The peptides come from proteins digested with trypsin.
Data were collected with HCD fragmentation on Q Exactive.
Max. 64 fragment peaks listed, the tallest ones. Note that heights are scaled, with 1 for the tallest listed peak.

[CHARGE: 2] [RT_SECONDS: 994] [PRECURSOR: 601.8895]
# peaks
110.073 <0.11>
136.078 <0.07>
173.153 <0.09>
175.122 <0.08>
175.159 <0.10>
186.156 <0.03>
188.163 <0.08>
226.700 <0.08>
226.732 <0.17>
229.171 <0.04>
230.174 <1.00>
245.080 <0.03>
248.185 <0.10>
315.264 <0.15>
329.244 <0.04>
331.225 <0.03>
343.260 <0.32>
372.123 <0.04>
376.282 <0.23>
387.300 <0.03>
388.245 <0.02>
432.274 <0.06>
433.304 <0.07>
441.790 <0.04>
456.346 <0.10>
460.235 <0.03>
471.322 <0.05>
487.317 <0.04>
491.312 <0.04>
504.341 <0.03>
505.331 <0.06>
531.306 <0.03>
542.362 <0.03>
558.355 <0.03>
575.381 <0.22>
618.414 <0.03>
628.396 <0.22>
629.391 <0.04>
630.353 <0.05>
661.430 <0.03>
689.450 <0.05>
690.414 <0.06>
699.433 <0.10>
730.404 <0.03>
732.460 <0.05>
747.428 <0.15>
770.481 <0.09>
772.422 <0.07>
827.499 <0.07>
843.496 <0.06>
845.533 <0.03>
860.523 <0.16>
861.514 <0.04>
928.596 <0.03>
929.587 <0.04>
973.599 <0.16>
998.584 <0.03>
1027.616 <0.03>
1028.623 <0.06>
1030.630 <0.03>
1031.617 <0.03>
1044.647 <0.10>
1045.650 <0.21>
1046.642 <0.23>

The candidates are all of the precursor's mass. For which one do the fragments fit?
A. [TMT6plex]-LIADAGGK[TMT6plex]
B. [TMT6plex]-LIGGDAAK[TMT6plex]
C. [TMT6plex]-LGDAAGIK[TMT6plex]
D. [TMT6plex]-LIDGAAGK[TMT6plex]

Answer D: [TMT6plex]-LIDGAAGK[TMT6plex].

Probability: 0.90
Close rivals: [TMT6plex]-LIGDAAGK[TMT6plex] (0.10)
Peaks accounted for, taking the likeliest candidate:
230.174: intact tag
343.260: b1
376.282: y1
575.381: y4
628.396: b4
860.523: y7
315.264: a1
747.428: y6
456.346: b2
699.433: b5
770.481: b6
827.499: b7
433.304: y2
843.496: y7-NH3
629.391: b4 isotope
487.317: y3-NH3
861.514: y7 isotope
504.341: y3
730.404: y6-NH3
558.355: y4-NH3